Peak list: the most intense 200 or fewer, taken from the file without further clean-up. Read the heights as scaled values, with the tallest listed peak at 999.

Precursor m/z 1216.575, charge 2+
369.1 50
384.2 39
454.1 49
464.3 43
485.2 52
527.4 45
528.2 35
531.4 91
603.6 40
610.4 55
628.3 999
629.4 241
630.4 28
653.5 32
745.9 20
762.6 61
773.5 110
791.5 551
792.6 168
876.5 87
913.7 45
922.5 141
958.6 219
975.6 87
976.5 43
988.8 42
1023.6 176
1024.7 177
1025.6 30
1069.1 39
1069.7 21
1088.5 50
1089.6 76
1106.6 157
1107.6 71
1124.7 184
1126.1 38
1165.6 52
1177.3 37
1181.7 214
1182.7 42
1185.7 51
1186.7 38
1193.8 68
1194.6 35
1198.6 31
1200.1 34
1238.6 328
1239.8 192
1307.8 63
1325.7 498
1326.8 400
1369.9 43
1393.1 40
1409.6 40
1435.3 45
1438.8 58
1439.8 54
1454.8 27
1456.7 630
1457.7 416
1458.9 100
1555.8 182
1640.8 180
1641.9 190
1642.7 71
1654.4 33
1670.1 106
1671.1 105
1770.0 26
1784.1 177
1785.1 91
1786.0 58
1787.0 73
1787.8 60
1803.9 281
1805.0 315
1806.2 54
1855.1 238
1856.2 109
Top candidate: K[Carboxymethyl]DLYANNVMSGGTTMYPGIADR (confidence 35%); else another sequence or form (confidence 65%)
Observed mass: 2431.135 Da
Ions assigned: 531.4 [y5] | 610.4 [y6-H2O] | 628.3 [y6] | 629.4 [y6 isotope] | 773.5 [y7-H2O] | 791.5 [y7] | 792.6 [y7 isotope] | 922.5 [y8] | 958.6 [b8-H2O] | 1023.6 [y9] | 1089.6 [b9-H2O] | 1106.6 [y10-H2O] | 1124.7 [y10] | 1181.7 [y11] | 1182.7 [y11 isotope] | 1238.6 [y12] | 1239.8 [y12 isotope] | 1307.8 [y13-H2O] | 1325.7 [y13] | 1326.8 [y13 isotope] | 1409.6 [b13] | 1438.8 [y14-H2O] | 1456.7 [y14] | 1457.7 [y14 isotope] | 1555.8 [y15] | 1670.1 [y16] | 1671.1 [y16 isotope] | 1784.1 [y17] | 1785.1 [y17 isotope] | 1787.0 [b16-H2O] | 1855.1 [y18] | 1856.2 [y18 isotope]

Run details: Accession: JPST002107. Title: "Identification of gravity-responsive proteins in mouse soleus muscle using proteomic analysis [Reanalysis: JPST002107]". Species: Mus musculus. Digestion of the proteins employed trypsin. Which instrument and fragmentation? LTQ Orbitrap Elite and CID. Expect fragment mass errors of up to 0.5 m/z.